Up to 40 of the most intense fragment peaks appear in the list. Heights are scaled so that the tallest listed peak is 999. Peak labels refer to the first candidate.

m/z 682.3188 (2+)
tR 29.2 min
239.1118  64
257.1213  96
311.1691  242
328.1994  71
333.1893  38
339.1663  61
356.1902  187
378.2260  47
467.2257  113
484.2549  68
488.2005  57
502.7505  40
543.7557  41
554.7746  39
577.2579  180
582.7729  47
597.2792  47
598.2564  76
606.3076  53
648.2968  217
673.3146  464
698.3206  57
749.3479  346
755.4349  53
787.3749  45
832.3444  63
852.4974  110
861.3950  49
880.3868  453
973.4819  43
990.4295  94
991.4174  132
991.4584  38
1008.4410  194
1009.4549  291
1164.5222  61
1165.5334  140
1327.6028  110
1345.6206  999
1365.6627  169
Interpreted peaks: b3-H2O 239.1118, b3 257.1213, a4 328.1994, y2 333.1893, b4-NH3 339.1663, b4 356.1902, b5-NH3 467.2257, b5 484.2549, y4 577.2579, y10++ 582.7729, b6-H2O 597.2792, b6-NH3 598.2564, y5 648.2968, precursor-H2O++ 673.3146, b7-H2O 698.3206, y6 749.3479, b8 787.3749, y7 880.3868, y8-H2O 990.4295, y8-NH3 991.4174, y8 1008.4410, y10 1164.5222
Leading candidate: QAGVQMTADEWK
Assignment confidence: 99%
Modified residues: none | Monoisotopic mass: 1362.6238 Da | Precursor mass error: -0.6 ppm | Matched intensity: 55% | Backbone bonds with an ion: 8 of 11 | Protein match: Xylose isomerase family protein (CCNA_01701, A0A0H3C817) | Species: Caulobacter vibrioides | Observed mass: 1362.623 Da | Residues whose order the peaks leave open: Q1-A2, D9-E10, W11-K12

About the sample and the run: In terms of species, the sample is from Caulobacter vibrioides NA1000. The sample: strain: NA1000; material: whole cells. Proteins were digested with trypsin. Acquisition instrument: timsTOF Pro.